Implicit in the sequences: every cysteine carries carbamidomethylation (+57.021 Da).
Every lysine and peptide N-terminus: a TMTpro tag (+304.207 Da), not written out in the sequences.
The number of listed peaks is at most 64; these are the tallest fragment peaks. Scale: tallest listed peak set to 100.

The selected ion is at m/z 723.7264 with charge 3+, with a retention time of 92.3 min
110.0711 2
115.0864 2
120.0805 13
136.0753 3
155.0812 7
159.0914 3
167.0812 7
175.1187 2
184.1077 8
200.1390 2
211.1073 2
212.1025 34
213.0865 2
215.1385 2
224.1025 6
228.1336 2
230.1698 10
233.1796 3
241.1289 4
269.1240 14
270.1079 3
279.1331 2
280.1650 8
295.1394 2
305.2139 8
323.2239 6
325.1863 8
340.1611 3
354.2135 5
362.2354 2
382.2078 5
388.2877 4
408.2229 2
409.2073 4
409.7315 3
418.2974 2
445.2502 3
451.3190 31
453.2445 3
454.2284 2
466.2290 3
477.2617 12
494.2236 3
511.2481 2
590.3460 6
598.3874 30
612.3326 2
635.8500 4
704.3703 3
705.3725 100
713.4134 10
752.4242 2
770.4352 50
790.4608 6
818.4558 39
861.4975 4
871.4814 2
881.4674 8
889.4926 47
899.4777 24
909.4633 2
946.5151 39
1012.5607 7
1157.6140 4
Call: GDLDIAGPNLEGDFK (prob. 99%)
Mods: only the fixed ones
Theoretical neutral mass: 2168.1610 Da
Bond coverage: 13 of 14
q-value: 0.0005
Protein match: Neuroblast differentiation-associated protein AHNAK (AHNAK, Q09666)
Ion assignments: 451.3190 y1 | 598.3874 y2 | 713.4134 y3 | 770.4352 y4 | 899.4777 y5 | 1012.5607 y6 | 612.3326 y8²⁺ | 362.2354 b1 | 477.2617 b2 | 590.3460 b3 | 705.3725 b4 | 818.4558 b5 | 889.4926 b6 | 946.5151 b7 | 1157.6140 b9 | 752.4242 y4-H2O | 881.4674 y5-H2O | 871.4814 b6-H2O | 790.4608 a5 | 861.4975 a6 | 155.0812 internal-GP | 184.1077 internal-PN-CO | 200.1390 internal-NL-CO | 212.1025 internal-PN | 228.1336 internal-NL | 269.1240 internal-GPN | 325.1863 internal-PNL | 340.1611 internal-AGPN | 382.2078 internal-GPNL | 454.2284 internal-PNLE | 511.2481 internal-PNLEG | 120.0805 Imm-F | 305.2139 intact tag

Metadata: organism=Homo sapiens. The digest was prepared with trypsin. The mass spectrometer used was Orbitrap Exploris 480, with HCD as the fragmentation method.